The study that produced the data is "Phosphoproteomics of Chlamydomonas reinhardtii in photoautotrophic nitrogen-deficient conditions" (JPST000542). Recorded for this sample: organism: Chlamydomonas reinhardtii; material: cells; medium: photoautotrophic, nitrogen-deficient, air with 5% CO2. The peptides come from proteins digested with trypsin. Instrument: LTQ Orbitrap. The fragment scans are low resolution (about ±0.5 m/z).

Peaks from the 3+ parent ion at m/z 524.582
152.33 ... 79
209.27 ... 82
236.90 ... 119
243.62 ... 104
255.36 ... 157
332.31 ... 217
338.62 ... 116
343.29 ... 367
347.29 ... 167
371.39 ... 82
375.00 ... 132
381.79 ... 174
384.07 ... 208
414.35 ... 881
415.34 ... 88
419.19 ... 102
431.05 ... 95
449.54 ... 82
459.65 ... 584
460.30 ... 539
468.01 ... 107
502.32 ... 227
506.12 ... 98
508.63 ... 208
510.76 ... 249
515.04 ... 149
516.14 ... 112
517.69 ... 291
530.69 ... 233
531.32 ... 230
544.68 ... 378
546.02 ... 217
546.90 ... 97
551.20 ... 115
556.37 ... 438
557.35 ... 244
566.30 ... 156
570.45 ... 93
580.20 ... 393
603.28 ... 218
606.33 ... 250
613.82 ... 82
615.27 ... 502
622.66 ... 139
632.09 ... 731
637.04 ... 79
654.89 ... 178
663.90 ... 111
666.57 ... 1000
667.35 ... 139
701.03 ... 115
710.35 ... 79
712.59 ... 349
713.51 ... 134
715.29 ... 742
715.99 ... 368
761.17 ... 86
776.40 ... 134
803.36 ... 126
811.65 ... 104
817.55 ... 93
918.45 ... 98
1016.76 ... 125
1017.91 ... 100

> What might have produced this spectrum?
AAS[Phospho]GDAAHVGVAAAAPR (confidence 99%)

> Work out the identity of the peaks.
343.29 = y3, 414.35 = y4, 556.37 = y6, 712.59 = y8, 811.65 = y9, 510.76 = y11(2+), 546.02 = y12(2+), 603.28 = y13(2+), 632.09 = y14(2+), 715.29 = y15(2+), 761.17 = b8, 431.05 = b9(2+), 544.68 = b12(2+), 580.20 = b13(2+), 615.27 = b14(2+), 666.57 = y15-98(2+), 332.31 = b8-98(2+), 918.45 = b11-98, 566.30 = b14-98(2+), 459.65 = b10(2+) or b11-98(2+), 606.33 = b7-18 or b14-18(2+), 415.34 = y4 13C, 713.51 = y8 13C